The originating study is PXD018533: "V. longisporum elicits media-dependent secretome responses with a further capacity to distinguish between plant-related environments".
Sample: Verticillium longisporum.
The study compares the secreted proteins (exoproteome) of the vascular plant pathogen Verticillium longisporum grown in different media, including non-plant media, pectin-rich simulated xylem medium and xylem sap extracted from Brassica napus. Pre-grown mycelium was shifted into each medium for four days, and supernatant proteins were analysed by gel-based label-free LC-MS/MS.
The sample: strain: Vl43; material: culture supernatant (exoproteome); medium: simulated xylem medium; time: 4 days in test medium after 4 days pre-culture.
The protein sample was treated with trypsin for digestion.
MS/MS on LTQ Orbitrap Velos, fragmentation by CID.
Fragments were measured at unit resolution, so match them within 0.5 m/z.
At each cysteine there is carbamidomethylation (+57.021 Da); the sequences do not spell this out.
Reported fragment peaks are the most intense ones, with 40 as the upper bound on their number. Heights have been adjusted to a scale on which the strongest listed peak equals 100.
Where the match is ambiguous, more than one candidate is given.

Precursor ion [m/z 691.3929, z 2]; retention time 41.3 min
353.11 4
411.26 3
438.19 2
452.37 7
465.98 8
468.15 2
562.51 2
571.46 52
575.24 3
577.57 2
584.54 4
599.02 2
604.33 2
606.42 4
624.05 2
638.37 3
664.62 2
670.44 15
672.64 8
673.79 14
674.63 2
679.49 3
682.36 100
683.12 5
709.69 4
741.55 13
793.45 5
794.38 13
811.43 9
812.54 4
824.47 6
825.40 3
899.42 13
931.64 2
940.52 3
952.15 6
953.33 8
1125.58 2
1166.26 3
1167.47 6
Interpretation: QQLISAAVPGLER
How sure: very high, 99%
Mods: none | Calculated mass: 1380.7725 Da | Matched intensity: 64% | Bond coverage: 4 of 12 | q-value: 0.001 | Order not shown by the fragments: Q1-I4, S5-A6, P9-R13
Labelled peaks: prec-H2O++ 682.36, y5+ 571.46, y6+ 670.44, y9+ 899.42, y7+ 741.55, b8-NH3+ or y8-H2O+ 794.38, b8+ 811.43, b8-H2O+ 793.45, b3-NH3+ 353.11